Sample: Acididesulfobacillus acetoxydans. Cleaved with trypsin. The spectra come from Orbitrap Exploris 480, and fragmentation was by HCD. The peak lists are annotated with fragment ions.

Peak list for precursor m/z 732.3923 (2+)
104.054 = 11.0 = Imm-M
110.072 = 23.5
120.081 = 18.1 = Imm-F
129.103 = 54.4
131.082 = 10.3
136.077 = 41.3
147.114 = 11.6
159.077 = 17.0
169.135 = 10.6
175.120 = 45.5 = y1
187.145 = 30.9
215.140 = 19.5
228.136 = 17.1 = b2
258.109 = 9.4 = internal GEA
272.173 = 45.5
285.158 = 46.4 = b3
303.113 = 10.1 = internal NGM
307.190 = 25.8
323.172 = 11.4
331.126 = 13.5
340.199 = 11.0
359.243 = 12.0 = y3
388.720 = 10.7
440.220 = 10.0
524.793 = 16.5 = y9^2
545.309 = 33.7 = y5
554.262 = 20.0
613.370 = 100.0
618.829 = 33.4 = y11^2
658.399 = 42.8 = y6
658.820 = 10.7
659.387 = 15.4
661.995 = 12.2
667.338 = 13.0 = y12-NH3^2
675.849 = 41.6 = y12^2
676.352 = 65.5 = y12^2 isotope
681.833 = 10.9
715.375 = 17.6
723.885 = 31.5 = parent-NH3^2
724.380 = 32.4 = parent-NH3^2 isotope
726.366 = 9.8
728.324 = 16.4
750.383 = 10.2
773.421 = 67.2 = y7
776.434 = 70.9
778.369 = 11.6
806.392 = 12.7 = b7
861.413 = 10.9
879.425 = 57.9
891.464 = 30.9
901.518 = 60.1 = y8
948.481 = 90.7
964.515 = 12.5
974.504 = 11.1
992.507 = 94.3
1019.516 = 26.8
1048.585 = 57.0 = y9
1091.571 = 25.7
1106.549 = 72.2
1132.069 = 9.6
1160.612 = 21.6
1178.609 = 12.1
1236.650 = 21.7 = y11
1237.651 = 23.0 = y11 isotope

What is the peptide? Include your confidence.
- INGMFKDIGEALR	0.99
Another precursor seems to contribute: TLSDHPVELVSAGDYPEVLR, charge 3, m/z 733.05; its peaks: b2 215.14, b5 554.26, y5 613.37, b7 750.38, y6 776.43, b8 879.43, y7 891.46, y8 948.48, b9 992.51, y10 1106.55, b11 1178.61